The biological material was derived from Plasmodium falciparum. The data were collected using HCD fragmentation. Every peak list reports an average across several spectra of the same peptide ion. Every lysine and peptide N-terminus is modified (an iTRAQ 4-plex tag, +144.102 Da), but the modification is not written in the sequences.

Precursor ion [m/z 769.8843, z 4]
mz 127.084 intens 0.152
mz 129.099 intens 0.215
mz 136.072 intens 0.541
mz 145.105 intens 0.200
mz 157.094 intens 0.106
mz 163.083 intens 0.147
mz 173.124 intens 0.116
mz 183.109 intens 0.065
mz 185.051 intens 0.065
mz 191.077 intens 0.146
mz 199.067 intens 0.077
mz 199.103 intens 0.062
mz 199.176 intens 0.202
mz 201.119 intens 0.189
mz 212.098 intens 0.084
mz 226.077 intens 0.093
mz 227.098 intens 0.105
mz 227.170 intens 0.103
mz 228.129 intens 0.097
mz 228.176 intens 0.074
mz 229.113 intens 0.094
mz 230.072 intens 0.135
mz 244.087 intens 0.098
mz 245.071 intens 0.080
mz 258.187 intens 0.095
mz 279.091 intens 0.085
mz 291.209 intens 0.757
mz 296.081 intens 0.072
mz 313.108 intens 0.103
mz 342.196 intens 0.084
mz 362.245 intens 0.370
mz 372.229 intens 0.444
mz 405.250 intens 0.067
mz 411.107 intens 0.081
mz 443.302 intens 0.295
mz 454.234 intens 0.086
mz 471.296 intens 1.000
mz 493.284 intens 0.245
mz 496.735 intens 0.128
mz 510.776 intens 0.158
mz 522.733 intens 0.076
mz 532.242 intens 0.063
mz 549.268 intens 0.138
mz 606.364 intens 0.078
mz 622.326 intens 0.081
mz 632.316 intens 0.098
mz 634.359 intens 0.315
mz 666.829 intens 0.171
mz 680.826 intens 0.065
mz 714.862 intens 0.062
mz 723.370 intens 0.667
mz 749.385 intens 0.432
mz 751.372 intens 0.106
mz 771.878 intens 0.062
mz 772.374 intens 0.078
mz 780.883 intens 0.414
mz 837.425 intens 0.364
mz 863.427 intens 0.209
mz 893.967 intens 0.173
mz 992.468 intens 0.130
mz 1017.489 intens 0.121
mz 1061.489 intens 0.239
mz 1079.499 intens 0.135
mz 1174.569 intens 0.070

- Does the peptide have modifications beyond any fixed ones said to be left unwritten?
  Yes, record phosphorylation on S14.

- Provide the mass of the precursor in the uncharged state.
  Computed: 3075.508 Da. Method: (m/z − 1.00728) × 4.

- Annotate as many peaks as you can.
    136.072 imm(Y)
  145.105 tag ion
  173.124 int(SL-CO)
  183.109 int(SL-H2O)
  199.176 int(LL-CO)
  201.119 int(SL)
  226.077 int(NE-H2O)
  227.170 int(LL)
  229.113 int(LD)
  230.072 int(DN)
  244.087 int(NE)
  258.187 b1
  279.091 int(YD)
  291.209 y1
  342.196 int(LLD)
  362.245 y2
  372.229 b2
  443.302 a3
  454.234 y6++
  471.296 b3
  493.284 y3
  510.776 y7++
  606.364 a4
  622.326 y4
  632.316 y9++
  634.359 b4
  666.829 y10-H3PO4++
  723.370 y11-H3PO4++
  749.385 b5
  751.372 y5
  780.883 y12-H3PO4++
  837.425 y13-H3PO4++
  863.427 b6
  893.967 y14-H3PO4++
  992.468 b7
  1061.489 b8-H2O
  1079.499 b8
  1174.569 b9-H2O

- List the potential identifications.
  #1 INVYDNESLLLDLS(ph)NELREEMAK - 99%

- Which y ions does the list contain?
  y1, y2, y3, y4, y5, y6, y7 and y9.

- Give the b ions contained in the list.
  b1, b2, b3, b4, b5, b6, b7 and b8.

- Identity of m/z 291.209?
  m/z 291.209: y1, the last residue (K), charge 1+.